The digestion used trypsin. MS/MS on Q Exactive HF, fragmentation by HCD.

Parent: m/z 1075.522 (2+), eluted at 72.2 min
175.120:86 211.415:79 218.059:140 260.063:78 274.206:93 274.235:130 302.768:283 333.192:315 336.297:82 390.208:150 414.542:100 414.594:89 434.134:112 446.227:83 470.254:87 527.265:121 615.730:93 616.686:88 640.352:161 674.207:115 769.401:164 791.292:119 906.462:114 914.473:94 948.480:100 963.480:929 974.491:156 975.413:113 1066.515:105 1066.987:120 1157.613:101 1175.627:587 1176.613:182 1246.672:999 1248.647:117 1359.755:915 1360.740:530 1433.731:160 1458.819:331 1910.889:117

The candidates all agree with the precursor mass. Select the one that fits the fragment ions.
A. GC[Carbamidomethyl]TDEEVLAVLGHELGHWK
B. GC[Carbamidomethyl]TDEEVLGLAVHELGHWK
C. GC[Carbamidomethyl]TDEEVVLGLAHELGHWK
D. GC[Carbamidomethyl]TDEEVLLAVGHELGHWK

(A)

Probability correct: 0.99
Ions assigned: 218.059 (b2), 333.192 (y2), 434.134 (b4), 470.254 (y3), 527.265 (y4), 640.352 (y5), 674.207 (b6-H2O), 769.401 (y6), 791.292 (b7), 906.462 (y7), 963.480 (y8), 975.413 (b9), 1066.515 (p-H2O++), 1066.987 (p-NH3++), 1157.613 (y10-H2O), 1175.627 (y10), 1246.672 (y11), 1359.755 (y12), 1458.819 (y13)